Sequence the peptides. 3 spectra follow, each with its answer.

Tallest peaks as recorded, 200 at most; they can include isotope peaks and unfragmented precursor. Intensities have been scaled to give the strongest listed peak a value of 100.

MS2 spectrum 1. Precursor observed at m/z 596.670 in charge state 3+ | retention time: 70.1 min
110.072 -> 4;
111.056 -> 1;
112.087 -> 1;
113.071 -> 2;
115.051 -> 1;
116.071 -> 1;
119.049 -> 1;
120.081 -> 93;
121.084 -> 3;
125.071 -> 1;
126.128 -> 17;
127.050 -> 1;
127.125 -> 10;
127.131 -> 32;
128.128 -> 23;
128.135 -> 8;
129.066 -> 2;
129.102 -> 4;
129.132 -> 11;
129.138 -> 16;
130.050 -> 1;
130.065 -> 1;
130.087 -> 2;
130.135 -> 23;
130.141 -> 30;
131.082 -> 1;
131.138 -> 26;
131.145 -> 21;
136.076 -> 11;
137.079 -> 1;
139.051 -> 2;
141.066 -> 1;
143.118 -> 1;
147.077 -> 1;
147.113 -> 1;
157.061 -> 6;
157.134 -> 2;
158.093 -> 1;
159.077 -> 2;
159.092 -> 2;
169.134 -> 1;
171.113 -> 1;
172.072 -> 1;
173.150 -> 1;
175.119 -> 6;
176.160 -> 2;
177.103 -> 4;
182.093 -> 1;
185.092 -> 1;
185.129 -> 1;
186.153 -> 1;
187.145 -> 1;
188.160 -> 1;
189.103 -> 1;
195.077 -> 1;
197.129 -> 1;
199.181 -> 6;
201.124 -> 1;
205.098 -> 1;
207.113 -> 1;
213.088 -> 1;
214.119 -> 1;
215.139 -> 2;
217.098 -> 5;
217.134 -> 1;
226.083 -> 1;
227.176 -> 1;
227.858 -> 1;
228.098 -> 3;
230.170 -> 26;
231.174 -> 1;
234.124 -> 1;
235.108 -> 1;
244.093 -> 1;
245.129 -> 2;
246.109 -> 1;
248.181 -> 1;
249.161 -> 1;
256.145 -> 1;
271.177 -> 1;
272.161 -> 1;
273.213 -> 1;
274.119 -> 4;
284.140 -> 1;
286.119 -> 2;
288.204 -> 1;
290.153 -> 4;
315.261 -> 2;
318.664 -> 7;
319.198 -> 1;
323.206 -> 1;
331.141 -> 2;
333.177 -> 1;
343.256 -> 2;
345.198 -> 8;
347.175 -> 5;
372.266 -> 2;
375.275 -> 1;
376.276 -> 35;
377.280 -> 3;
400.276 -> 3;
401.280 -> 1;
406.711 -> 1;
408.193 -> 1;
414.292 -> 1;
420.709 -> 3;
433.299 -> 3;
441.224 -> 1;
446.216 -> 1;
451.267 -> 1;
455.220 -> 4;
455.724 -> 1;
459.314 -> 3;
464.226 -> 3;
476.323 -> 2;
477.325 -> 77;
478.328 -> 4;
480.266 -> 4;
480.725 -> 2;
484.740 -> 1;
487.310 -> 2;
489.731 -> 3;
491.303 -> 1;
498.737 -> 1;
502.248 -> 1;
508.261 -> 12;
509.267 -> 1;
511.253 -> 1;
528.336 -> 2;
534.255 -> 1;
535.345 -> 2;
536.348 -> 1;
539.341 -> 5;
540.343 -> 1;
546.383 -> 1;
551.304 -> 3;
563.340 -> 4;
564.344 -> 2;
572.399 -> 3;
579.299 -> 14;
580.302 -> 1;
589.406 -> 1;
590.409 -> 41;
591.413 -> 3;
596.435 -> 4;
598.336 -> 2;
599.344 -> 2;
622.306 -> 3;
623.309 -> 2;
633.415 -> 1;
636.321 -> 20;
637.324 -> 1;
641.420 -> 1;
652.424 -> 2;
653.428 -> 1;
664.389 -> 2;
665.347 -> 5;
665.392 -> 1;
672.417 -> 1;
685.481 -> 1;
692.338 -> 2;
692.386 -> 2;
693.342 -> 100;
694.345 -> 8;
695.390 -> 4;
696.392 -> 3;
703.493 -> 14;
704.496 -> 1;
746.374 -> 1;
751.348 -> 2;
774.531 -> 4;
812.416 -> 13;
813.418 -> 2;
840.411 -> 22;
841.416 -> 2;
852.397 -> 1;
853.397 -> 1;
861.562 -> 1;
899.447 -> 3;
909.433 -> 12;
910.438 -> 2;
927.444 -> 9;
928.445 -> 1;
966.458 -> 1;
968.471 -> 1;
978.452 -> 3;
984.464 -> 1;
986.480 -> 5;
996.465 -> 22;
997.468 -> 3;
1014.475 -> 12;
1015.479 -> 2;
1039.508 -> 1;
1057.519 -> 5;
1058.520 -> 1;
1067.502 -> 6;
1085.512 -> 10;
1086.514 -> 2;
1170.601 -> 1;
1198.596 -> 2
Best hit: [TMT6plex]-DYAGGFSSALITK[TMT6plex] [near certain]
Modifications: a TMT 6/10/11-plex tag on the N-terminus and a TMT 6/10/11-plex tag on K13
Cleavages seen: 12 of 12
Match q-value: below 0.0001
Fragment assignments:
115.051 → GG internal
120.081 → imm F
121.084 → imm F iso1
126.128 → reporter ion
127.125 → reporter ion
127.131 → reporter ion
128.128 → reporter ion
128.135 → reporter ion
129.066 → AG internal
129.132 → reporter ion
129.138 → reporter ion
130.135 → reporter ion
130.141 → reporter ion
131.082 → SA-CO internal
131.138 → reporter ion
131.145 → reporter ion
136.076 → imm Y
137.079 → imm Y iso1
141.066 → SA-H2O internal
157.134 → AL-CO internal
159.077 → SA internal
177.103 → GF-CO internal
185.129 → AL internal
187.145 → IT-CO internal
197.129 → IT-H2O internal
199.181 → LI-CO internal
205.098 → GF internal
207.113 → YA-CO internal
215.139 → IT internal
227.176 → LI internal
228.098 → SSA-H2O internal
230.170 → whole tag
231.174 → whole tag iso1
235.108 → YA internal
246.109 → SSA internal
272.161 → SAL internal
345.198 → b1
376.276 → y1
377.280 → y1 iso1
459.314 → y2-H2O
477.325 → y2
478.328 → y2 iso1
480.266 → a2
508.261 → b2
509.267 → b2 iso1
551.304 → a3
572.399 → y3-H2O
579.299 → b3
580.302 → b3 iso1
590.409 → y3
591.413 → y3 iso1
636.321 → b4
637.324 → b4 iso1
665.347 → a5
685.481 → y4-H2O
693.342 → b5
694.345 → b5 iso1
703.493 → y4
704.496 → y4 iso1
774.531 → y5
812.416 → a6
813.418 → a6 iso1
840.411 → b6
841.416 → b6 iso1
861.562 → y6
899.447 → a7
909.433 → b7-H2O
910.438 → b7-H2O iso1
927.444 → b7
928.445 → b7 iso1
986.480 → a8
996.465 → b8-H2O
997.468 → b8-H2O iso1
1014.475 → b8
1015.479 → b8 iso1
1057.519 → a9
1058.520 → a9 iso1
1067.502 → b9-H2O
1085.512 → b9
1086.514 → b9 iso1
1170.601 → a10
1198.596 → b10

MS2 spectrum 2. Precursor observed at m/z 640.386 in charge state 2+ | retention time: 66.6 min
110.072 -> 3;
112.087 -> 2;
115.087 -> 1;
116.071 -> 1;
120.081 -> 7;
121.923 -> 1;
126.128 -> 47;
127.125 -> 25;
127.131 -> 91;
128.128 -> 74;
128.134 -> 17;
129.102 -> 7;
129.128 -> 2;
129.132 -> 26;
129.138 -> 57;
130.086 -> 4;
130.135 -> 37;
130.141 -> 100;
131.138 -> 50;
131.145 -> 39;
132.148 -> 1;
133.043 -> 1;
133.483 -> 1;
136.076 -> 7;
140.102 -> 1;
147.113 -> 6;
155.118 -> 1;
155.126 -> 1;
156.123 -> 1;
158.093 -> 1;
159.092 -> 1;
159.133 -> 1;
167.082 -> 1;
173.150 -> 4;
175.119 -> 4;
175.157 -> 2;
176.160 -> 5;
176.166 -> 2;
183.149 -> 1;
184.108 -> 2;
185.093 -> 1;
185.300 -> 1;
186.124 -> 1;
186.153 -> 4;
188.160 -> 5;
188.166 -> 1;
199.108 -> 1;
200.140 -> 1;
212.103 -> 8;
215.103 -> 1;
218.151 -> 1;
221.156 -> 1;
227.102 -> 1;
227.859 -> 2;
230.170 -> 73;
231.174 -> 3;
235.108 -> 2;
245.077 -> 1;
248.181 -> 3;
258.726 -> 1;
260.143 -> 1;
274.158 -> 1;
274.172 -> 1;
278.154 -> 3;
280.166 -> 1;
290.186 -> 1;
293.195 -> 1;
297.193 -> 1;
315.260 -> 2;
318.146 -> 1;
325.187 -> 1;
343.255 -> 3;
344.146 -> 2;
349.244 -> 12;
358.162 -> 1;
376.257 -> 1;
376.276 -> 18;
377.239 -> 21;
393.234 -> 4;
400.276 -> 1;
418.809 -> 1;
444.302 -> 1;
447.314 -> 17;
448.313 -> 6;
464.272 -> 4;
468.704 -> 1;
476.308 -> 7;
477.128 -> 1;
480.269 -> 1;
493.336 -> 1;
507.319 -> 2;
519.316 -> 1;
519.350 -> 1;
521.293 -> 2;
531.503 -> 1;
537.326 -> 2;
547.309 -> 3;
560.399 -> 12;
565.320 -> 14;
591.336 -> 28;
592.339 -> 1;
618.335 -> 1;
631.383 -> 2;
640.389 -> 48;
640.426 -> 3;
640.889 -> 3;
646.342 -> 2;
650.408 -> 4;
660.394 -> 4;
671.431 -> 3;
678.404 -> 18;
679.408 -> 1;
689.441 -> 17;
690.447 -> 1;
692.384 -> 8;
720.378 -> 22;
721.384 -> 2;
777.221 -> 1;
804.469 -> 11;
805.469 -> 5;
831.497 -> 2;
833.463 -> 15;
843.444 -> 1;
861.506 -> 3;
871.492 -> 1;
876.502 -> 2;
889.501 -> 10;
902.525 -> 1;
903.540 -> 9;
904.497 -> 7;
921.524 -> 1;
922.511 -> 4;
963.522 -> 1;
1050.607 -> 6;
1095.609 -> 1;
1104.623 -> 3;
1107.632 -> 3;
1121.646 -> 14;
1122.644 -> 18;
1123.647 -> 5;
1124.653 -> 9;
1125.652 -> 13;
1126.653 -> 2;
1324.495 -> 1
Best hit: [TMT6plex]-FVDELAK[TMT6plex] [near certain]
Modifications: a TMT 6/10/11-plex tag on the N-terminus and a TMT 6/10/11-plex tag on K7
Cleavages seen: 6 of 6
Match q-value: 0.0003
Fragment assignments:
120.081 → imm F
126.128 → reporter ion
127.125 → reporter ion
127.131 → reporter ion
128.128 → reporter ion
128.134 → reporter ion
129.128 → reporter ion
129.132 → reporter ion
129.138 → reporter ion
130.135 → reporter ion
130.141 → reporter ion
131.138 → reporter ion
131.145 → reporter ion
132.148 → reporter ion iso1
230.170 → whole tag
231.174 → whole tag iso1
344.146 → VDE internal
349.244 → a1
358.162 → DEL internal
376.276 → y1
377.239 → b1
447.314 → y2
448.313 → y2 iso1
476.308 → b2
560.399 → y3
591.336 → b3
592.339 → b3 iso1
631.383 → prec-H2O^2+
640.389 → prec^2+
640.889 → prec^2+ iso1
671.431 → y4-H2O
689.441 → y4
690.447 → y4 iso1
692.384 → a4
720.378 → b4
721.384 → b4 iso1
804.469 → y5
805.469 → a5
833.463 → b5
876.502 → a6
903.540 → y6
904.497 → b6

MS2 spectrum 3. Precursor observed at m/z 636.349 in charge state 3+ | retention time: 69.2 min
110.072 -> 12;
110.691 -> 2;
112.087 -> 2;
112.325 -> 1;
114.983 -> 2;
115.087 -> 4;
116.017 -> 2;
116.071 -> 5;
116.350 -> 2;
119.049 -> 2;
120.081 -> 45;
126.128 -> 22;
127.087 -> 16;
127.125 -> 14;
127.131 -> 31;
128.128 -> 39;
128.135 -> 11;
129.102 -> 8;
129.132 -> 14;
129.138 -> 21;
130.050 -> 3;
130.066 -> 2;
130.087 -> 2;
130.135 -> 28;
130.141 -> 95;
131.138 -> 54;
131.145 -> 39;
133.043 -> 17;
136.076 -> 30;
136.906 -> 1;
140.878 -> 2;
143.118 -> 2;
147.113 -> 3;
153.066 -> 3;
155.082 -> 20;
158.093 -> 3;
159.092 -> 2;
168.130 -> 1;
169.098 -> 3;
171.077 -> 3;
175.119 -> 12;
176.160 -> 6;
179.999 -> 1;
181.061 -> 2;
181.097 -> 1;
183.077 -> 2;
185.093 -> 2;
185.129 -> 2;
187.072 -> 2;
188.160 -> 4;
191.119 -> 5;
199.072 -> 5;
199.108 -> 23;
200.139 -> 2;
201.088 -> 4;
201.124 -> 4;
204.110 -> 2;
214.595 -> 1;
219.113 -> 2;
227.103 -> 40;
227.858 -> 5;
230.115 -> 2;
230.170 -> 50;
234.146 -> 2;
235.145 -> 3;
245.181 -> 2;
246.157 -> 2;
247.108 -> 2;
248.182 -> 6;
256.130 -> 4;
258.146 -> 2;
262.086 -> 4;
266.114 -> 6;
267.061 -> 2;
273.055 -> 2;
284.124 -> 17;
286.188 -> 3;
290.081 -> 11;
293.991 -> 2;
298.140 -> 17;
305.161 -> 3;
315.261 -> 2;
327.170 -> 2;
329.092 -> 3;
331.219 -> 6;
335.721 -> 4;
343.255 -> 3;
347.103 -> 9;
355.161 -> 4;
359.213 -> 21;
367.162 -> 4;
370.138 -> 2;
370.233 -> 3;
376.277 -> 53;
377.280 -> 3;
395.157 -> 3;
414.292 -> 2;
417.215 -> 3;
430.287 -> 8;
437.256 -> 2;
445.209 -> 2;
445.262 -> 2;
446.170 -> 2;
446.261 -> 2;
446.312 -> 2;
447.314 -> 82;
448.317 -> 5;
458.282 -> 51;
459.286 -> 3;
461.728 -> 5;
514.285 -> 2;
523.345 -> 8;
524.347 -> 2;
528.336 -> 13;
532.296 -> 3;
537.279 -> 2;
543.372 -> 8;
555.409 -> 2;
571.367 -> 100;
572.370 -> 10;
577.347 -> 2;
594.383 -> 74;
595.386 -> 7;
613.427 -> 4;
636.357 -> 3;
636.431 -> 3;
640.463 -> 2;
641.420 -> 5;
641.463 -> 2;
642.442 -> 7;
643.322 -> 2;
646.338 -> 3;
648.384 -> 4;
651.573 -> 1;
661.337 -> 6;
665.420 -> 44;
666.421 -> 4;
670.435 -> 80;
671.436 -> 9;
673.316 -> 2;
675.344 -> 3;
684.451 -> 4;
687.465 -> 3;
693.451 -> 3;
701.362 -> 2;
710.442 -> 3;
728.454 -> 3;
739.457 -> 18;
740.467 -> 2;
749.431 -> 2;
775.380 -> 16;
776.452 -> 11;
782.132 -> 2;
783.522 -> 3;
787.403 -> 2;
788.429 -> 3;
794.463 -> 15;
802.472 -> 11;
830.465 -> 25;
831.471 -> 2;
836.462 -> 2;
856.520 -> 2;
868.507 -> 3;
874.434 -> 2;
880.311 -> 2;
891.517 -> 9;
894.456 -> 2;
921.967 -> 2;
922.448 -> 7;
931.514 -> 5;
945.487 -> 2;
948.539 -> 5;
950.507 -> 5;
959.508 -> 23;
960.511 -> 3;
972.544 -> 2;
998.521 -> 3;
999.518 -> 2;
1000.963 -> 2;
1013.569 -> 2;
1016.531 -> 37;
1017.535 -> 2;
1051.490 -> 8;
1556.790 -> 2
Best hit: [TMT6plex]-EVLVC[Carbamidomethyl]EGPEAFAK[TMT6plex] [near certain]
Modifications: a TMT 6/10/11-plex tag on the N-terminus, carbamidomethylation on C5 and a TMT 6/10/11-plex tag on K13
Cleavages seen: 12 of 12
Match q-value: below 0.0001
Fragment assignments:
120.081 → imm F
126.128 → reporter ion
127.087 → GP-CO internal
127.125 → reporter ion
127.131 → reporter ion
128.128 → reporter ion
128.135 → reporter ion
129.132 → reporter ion
129.138 → reporter ion
130.135 → reporter ion
130.141 → reporter ion
131.138 → reporter ion
131.145 → reporter ion
133.043 → imm C(cam)
155.082 → GP internal
183.077 → EA-H2O internal
187.072 → EG internal
191.119 → AF-CO internal
199.108 → PE-CO internal
201.088 → EA internal
219.113 → AF internal
227.103 → PE internal
230.170 → whole tag
262.086 → C[Carbamidomethyl]E-CO internal
266.114 → EGP-H2O internal
284.124 → EGP internal
290.081 → C[Carbamidomethyl]E internal
298.140 → PEA internal
329.092 → C[Carbamidomethyl]EG-H2O internal
331.219 → a1
347.103 → C[Carbamidomethyl]EG internal
355.161 → GPEA internal
359.213 → b1
376.277 → y1
377.280 → y1 iso1
430.287 → a2
437.256 → y6-H2O^2+
445.209 → PEAF internal
446.170 → VC[Carbamidomethyl]EG internal
446.261 → y6^2+
447.314 → y2
448.317 → y2 iso1
458.282 → b2
459.286 → b2 iso1
543.372 → a3
571.367 → b3
572.370 → b3 iso1
594.383 → y3
595.386 → y3 iso1
642.442 → a4
665.420 → y4
666.421 → y4 iso1
670.435 → b4
671.436 → b4 iso1
776.452 → y5-H2O
794.463 → y5
802.472 → a5
830.465 → b5
831.471 → b5 iso1
891.517 → y6
931.514 → y7-NH3
948.539 → y7
959.508 → b6
960.511 → b6 iso1
998.521 → b7-H2O
999.518 → b7-H2O iso1
1016.531 → b7
1017.535 → b7 iso1

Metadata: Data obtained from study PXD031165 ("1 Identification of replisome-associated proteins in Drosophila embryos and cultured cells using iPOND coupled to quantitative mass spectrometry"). The biological material was derived from Drosophila melanogaster. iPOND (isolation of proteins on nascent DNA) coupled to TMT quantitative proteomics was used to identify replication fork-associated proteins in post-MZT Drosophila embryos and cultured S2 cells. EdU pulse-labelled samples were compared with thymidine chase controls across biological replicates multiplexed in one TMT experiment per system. Recorded for this sample: extract: iPOND streptavidin pull-down of EdU-labelled nascent chromatin; multiplexed conditions: EdU pulse and thymidine chase replicates. Proteolysis was carried out with trypsin. Tandem mass spectra were obtained by HCD.